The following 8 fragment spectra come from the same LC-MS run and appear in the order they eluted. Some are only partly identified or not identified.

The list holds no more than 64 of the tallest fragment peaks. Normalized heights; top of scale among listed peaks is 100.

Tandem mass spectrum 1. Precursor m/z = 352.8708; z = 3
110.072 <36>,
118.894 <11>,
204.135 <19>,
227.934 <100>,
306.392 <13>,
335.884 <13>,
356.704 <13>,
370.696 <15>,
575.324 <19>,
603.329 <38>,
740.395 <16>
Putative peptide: ARVFEHIGK - high
Share of listed intensity explained: 42%
Residues the ladder does not order: A1-E5, G8-K9
Ions assigned:
- 603.329: b5+
- 110.072: Imm-H
- 204.135: y2+
- 740.395: b6+
- 370.696: b6++

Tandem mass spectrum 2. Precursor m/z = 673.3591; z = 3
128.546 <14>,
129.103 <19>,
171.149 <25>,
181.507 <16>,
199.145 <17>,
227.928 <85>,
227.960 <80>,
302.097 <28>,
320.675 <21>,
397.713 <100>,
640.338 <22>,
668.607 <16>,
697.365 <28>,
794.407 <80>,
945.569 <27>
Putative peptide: VVEAVKAEETPAPGPAEAPR - low
Ions assigned:
- 397.713: y8++
- 697.365: y7+
- 171.149: a2+
- 640.338: y6+
- 320.675: y6++
- 199.145: b2+

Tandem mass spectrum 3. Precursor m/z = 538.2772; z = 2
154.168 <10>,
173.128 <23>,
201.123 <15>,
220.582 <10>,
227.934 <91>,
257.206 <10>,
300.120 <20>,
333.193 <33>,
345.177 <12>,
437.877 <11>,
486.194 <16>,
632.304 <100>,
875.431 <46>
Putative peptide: VTSGVPSDWK - high
Share of listed intensity explained: 63%
Residues the ladder does not order: V1-T2, S3-G4, P6-D8, W9-K10
Ions assigned:
- 632.304: y5+
- 875.431: y8+
- 333.193: y2+
- 173.128: a2+
- 300.120: int. PSD
- 201.123: b2+
- 345.177: b4+

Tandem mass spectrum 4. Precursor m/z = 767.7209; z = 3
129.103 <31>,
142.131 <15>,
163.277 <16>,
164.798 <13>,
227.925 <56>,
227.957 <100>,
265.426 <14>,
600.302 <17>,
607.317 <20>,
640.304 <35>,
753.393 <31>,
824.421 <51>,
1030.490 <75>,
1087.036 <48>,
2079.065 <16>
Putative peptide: KLNITRDEQDTYAINSYTR - high
Share of listed intensity explained: 49%
Residues the ladder does not order: N3-D10, T11-Y12, N15-R19
Ions assigned:
- 1030.490: y17++
- 824.421: y7+
- 1087.036: y18++
- 640.304: y5+
- 753.393: y6+
- 607.317: b10++

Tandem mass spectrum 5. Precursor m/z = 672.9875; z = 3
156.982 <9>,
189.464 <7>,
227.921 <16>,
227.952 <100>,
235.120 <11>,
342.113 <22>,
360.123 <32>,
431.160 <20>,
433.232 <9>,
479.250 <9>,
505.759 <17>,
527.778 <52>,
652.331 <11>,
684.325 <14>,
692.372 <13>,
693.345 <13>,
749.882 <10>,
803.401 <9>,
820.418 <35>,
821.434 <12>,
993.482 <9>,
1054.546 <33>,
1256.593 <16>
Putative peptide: ETM[+15.9949]AALQSDPHQQELFR - high
Share of listed intensity explained: 51%
Residues the ladder does not order: E1-Q7, S8-D9, Q13-R17
Ions assigned:
- 527.778: y8++
- 820.418: y6+
- 1054.546: y8+
- 360.123: b3-H2O+
- 431.160: b4-H2O+
- 1256.593: y10+
- 684.325: y11-NH3++
- 692.372: y5+
- 235.120: int. PH
- 803.401: y6-NH3+
- 479.250: y7++

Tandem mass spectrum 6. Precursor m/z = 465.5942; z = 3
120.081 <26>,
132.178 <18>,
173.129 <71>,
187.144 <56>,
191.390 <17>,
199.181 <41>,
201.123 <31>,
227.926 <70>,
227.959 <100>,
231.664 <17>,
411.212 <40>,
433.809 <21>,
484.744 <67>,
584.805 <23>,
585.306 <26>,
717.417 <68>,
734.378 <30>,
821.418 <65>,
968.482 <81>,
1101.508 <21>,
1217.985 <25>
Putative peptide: IISIFSGTEKGSR - high
Share of listed intensity explained: 55%
Residues the ladder does not order: S3-I4, G7-R13
Ions assigned:
- 968.482: y9+
- 173.129: int. IS-CO
- 484.744: y9++
- 821.418: y8+
- 199.181: a2+
- 411.212: y8++
- 201.123: int. IS
- 734.378: y7+
- 585.306: y11++ M+1
- 120.081: Imm-F
- 584.805: y11++

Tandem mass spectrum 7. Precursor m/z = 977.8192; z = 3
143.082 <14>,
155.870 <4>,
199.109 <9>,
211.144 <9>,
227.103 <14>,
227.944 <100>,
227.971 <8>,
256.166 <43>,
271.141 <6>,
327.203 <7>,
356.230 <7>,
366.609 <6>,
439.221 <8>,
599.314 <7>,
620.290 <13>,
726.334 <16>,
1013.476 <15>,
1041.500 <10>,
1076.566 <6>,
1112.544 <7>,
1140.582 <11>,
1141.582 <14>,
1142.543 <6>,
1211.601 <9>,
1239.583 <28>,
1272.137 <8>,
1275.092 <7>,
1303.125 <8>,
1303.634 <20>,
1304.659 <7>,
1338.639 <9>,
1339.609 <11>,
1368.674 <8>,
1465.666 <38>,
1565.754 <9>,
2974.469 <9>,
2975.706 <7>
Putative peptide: AALAGGTTM[+15.9949]IIDHVVPEPESSLSEAYEK - high
Share of listed intensity explained: 49%
Protein: Dihydropyrimidinase-related protein 3 isoform X1 (Dpysl3, A0AAX6TJ21)
Residues the ladder does not order: G5-V15, P16-E17, P18-E19, S20-L22, S23-E24, Y26-K28
Ions assigned:
- 256.166: b3+
- 1465.666: y13+
- 1239.583: y11+
- 1303.634: y24++ M+1
- 726.334: y6+
- 1013.476: y9+
- 227.103: int. PE
- 143.082: b2+
- 620.290: y11++
- 1211.601: b24++
- 1338.639: y25++
- 199.109: int. PE-CO
- 439.221: y3+
- 1303.125: y24++
- 327.203: b4+

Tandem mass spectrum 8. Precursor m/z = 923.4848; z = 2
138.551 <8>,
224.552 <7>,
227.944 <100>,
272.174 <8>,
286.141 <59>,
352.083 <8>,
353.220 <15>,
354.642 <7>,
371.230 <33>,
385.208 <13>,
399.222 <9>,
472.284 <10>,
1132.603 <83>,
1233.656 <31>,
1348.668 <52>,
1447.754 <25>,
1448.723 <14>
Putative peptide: LDGLVDTPTGYIESLPR - high
Share of listed intensity explained: 67%
Residues the ladder does not order: L1-G3, P8-E13, S14-L15, P16-R17
Ions assigned:
- 1132.603: y10+
- 286.141: b3+
- 1348.668: y12+
- 371.230: a4+
- 1233.656: y11+
- 1447.754: y13+
- 385.208: int. DGLV
- 472.284: y4+
- 399.222: b4+
- 272.174: y2+

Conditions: Species listed for the study: Mus musculus and Heterocephalus glaber. Sample conditions: extract: in-gel tryptic digest. The enzyme used for digestion was trypsin. Fragmentation was carried out by HCD, with Orbitrap Exploris 480 as the instrument.